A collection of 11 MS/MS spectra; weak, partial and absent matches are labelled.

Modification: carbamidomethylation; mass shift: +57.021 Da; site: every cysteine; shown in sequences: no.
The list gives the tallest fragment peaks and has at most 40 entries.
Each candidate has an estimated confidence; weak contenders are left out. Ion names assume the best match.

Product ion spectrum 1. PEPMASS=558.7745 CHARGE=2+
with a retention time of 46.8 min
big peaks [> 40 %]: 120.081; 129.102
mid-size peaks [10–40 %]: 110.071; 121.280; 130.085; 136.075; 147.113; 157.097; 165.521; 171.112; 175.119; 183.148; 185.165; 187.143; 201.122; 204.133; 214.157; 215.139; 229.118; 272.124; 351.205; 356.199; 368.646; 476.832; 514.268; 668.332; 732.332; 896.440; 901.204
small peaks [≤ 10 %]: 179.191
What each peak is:
- y_1, 147.11
- y_2, 204.13
- y_3, 351.21
- y_4, 514.27
- y_6, 732.33
- b_2, 157.10
- b_3, 272.12
- y_1-NH3, 130.09
- a_2, 129.10
- internal-DL-CO, 201.12
- internal-DL, 229.12
- Imm-F, 120.08
- Imm-Y, 136.08
Suggested sequence: GVDLAM[Oxidation]YFGK - 99%
Modifications: oxidation on M6

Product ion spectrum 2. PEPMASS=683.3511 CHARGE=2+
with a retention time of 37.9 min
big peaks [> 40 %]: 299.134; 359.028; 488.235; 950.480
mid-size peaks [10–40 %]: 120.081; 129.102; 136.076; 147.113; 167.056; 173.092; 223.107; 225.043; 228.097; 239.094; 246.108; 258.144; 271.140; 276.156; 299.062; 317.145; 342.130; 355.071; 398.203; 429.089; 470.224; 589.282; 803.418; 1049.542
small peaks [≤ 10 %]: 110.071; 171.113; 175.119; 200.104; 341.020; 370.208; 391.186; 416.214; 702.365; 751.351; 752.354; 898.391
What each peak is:
- y_1, 147.11
- y_2, 276.16
- y_3, 391.19
- y_4, 488.24
- y_5, 589.28
- y_6, 702.37
- y_7, 803.42
- y_8, 950.48
- y_9, 1049.54
- b_3, 246.11
- b_4, 317.15
- b_5, 416.21
- y_1-H2O, 129.10
- y_2-H2O, 258.14
- y_4-H2O, 470.22
- b_3-H2O, 228.10
- b_4-H2O, 299.13
- b_5-H2O, 398.20
- internal-AV, 171.11
- internal-TA, 173.09
- internal-PDE, 342.13
- Imm-F, 120.08
Suggested sequence: SGTAVFTLTPDEK - 99%
Modifications: none

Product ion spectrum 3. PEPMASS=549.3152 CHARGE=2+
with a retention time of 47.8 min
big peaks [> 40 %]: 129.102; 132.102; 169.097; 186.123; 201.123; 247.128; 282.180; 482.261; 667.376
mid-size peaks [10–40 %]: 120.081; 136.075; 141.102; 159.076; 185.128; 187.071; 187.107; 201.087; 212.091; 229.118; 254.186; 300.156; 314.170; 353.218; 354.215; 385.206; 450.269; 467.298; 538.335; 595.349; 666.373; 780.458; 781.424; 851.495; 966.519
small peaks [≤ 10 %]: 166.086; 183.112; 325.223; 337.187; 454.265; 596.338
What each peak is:
- y_1, 132.10
- y_2, 247.13
- b_2, 186.12
- b_4, 354.22
- b_5, 467.30
- b_6, 538.34
- b_7, 667.38
- b_8, 780.46
- b_9, 851.50
- b_10, 966.52
- y_2-H2O, 229.12
- y_3-H2O, 300.16
- b_2-NH3, 169.10
- b_4-NH3, 337.19
- b_5-NH3, 450.27
- internal-AD-CO, 159.08
- internal-AI, 185.13
- internal-AD, 187.07
- internal-AE, 201.09
- internal-PAI, 282.18
- internal-IAE, 314.17
- internal-PAIA, 353.22
- internal-AIAE, 385.21
- internal-PAIAE, 482.26
Suggested sequence: GKPAIAELADL - 99%
Modifications: none

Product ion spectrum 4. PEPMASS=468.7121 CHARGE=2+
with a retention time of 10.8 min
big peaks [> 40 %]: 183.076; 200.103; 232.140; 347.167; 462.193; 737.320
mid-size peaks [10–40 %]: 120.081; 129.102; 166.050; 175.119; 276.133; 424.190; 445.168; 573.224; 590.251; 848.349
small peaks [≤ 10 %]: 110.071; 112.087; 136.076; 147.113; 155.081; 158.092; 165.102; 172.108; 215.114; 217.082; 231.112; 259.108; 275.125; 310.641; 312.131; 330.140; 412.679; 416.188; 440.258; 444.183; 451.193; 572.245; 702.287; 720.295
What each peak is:
- y_1, 175.12
- y_2, 232.14
- y_6, 737.32
- b_2, 200.10
- b_3, 347.17
- b_5, 590.25
- y_1-NH3, 158.09
- y_2-NH3, 215.11
- y_4-NH3, 444.18
- y_6-NH3, 720.30
- y_7-NH3, 848.35
- y_7-H2O++, 424.19
- b_2-NH3, 183.08
- b_3-NH3, 330.14
- b_5-H2O, 572.25
- b_5-NH3, 573.22
- a_2, 172.11
- internal-QF, 276.13
- Imm-R-NH3, 112.09
- Imm-F, 120.08
Suggested sequence: AQFENDGR - 99%
Modifications: none

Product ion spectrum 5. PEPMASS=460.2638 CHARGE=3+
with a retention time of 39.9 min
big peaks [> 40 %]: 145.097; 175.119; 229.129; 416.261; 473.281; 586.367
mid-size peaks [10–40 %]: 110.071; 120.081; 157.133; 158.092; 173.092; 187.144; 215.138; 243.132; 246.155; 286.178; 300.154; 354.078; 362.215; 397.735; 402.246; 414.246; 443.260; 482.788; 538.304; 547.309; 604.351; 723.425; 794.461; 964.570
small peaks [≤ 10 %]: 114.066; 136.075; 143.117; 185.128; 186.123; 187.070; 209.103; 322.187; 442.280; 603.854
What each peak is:
- y_1, 175.12
- y_3, 402.25
- y_4, 473.28
- y_5, 586.37
- y_6, 723.43
- y_6++, 362.22
- y_7, 794.46
- y_7++, 397.74
- y_9, 964.57
- y_9++, 482.79
- y_10++, 547.31
- y_11++, 603.85
- b_2, 173.09
- b_3, 286.18
- y_1-NH3, 158.09
- y_10-H2O++, 538.30
- a_2, 145.10
- internal-AL-CO, 157.13
- internal-AL, 185.13
- internal-EG, 187.07
- internal-AH, 209.10
- internal-LE-CO, 215.14
- internal-LE, 243.13
- internal-LEG, 300.15
- internal-LAH, 322.19
- Imm-H, 110.07
- y_11++ M+1, 604.35
Suggested sequence: TALEGLAHLAVQR - 99%
Modifications: none

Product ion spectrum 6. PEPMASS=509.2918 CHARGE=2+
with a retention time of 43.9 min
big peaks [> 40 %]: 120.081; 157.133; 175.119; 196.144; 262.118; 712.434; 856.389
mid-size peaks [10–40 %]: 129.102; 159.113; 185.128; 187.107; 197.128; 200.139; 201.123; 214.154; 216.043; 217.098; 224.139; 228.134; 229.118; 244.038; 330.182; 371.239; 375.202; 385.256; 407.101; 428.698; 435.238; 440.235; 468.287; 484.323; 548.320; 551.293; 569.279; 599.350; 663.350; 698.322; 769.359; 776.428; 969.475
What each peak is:
- y_1, 175.12
- y_3, 435.24
- y_4, 548.32
- y_5, 663.35
- y_6, 776.43
- y_3-CH4SO, 371.24
- y_4-CH4SO, 484.32
- y_5-CH4SO, 599.35
- y_6-CH4SO, 712.43
- b_2-H2O, 224.14
- a_2, 214.15
Suggested sequence: QIIDILM[Oxidation]R - 99%
Modifications: oxidation on M7

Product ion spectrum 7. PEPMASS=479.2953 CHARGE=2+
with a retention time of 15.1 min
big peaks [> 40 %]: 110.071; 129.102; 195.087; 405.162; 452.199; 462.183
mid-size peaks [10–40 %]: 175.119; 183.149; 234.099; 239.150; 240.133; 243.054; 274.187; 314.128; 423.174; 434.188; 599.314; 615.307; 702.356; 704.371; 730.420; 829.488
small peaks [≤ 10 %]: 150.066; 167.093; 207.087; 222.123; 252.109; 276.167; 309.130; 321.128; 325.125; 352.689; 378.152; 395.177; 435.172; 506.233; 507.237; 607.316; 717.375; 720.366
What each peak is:
- y_1, 175.12
- y_7, 730.42
- y_8, 829.49
Suggested sequence: KVGSQLGLR - 90%
Modifications: none

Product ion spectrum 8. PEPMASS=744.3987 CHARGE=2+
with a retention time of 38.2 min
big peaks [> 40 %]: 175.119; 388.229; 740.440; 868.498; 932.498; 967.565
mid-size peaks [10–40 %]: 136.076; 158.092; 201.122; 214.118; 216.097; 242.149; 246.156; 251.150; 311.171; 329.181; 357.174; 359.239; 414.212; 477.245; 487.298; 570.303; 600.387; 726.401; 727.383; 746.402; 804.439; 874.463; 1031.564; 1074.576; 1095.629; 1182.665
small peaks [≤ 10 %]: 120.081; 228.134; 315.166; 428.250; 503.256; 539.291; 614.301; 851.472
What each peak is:
- y_1, 175.12
- y_2, 246.16
- y_3, 359.24
- y_4, 487.30
- y_5, 600.39
- y_7, 804.44
- y_8, 932.50
- y_9, 1031.56
- b_3, 242.15
- b_4, 329.18
- y_1-NH3, 158.09
- y_7-CH4SO, 740.44
- y_8-CH4SO, 868.50
- y_9-CH4SO, 967.57
- y_10-CH4SO, 1095.63
- b_4-H2O, 311.17
- internal-SQV, 315.17
- internal-LSQV, 428.25
Suggested sequence: GALSQVQGM[Oxidation]IQLAR - 90%
Modifications: oxidation on M9

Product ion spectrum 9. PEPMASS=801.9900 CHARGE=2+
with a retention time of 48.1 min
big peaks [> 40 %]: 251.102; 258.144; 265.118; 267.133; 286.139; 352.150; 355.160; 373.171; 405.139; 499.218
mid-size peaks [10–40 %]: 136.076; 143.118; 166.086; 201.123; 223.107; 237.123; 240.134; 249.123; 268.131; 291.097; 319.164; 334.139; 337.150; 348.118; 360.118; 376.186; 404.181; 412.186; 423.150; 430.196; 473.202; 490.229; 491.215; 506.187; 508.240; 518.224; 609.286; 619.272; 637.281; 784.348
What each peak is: none
Suggested sequence: VVALAGPQVAQPALLR - 60%; or none of these - 40%

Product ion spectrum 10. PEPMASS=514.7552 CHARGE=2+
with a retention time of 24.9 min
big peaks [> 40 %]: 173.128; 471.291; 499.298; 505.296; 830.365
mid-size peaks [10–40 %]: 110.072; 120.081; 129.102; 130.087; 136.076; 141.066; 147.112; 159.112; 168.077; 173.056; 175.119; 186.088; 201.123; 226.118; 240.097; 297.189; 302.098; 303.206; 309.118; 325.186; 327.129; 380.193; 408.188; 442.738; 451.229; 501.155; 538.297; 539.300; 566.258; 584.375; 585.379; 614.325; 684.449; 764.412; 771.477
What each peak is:
- y_1, 175.12
- y_5, 499.30
- y_6, 614.33
- b_2, 173.06
- b_3, 302.10
- internal-PVAG, 325.19
Suggested sequence: DGEIDPVAGR - 99%
Modifications: none

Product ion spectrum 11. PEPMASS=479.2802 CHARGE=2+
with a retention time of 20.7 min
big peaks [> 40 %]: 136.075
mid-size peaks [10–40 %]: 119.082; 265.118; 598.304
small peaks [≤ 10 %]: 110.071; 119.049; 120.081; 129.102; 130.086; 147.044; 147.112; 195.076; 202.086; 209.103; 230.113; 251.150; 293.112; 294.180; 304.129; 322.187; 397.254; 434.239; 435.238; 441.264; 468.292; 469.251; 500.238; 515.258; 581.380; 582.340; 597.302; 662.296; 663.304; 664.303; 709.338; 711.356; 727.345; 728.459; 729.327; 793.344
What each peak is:
- y_1, 147.11
- y_3, 397.25
- y_4, 468.29
- y_5, 581.38
- b_2, 230.11
- y_1-H2O, 129.10
- y_1-NH3, 130.09
- Imm-H, 110.07
- Imm-F, 120.08
Suggested sequence: TQFIAHLK - 99%
Modifications: none

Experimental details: The digesting enzyme was trypsin. Measured on Q Exactive (HCD).